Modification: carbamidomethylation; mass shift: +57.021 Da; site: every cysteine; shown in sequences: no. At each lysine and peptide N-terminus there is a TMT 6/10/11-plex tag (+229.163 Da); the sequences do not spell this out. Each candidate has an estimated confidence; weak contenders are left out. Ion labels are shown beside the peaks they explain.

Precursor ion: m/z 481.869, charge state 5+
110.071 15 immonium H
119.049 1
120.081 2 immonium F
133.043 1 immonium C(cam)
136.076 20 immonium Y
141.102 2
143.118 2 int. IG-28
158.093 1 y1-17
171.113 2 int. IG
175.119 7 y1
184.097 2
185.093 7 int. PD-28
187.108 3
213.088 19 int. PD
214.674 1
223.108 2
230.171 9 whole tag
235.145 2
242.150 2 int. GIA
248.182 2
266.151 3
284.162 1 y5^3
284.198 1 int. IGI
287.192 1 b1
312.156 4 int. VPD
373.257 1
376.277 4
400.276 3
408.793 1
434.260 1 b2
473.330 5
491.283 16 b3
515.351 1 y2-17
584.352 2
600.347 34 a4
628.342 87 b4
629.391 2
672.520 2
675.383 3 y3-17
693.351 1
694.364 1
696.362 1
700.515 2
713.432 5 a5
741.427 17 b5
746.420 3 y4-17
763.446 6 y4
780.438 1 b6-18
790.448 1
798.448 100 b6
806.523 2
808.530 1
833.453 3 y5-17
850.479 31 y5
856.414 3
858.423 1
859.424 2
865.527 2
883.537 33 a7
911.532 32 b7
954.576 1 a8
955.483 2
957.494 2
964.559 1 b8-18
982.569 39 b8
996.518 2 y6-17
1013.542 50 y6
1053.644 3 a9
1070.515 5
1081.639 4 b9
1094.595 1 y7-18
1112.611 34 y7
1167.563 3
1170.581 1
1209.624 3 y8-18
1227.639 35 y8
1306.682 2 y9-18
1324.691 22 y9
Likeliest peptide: GFGHIGIAVPDVYSACKR [high]
PTMs: only the fixed ones
Matched intensity: 91%
Cleavages seen: 15 of 17
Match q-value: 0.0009
Protein match: Lactoylglutathione lyase (GLO1, Q04760)
Species: Homo sapiens
Neutral mass: 2404.309 Da
Stretches of unproven order: A15-K17

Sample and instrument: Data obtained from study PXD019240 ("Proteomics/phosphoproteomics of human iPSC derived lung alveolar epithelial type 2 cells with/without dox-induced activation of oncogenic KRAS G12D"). Species of origin: Homo sapiens. The sample: strain: iPSC line with NKX2-1 GFP and SFTPC tdTomato reporters; material: iPSC-derived alveolar epithelial type 2 cells; genotype: doxycycline-inducible KRAS G12D in AAVS1; extract: whole proteome; tmt mix: doxycycline vs vehicle. Peptides were generated by digestion with trypsin. The mass spectrometer used for acquisition was Q Exactive HF-X. Charge deconvolution was applied to those fragments whose charge was readable.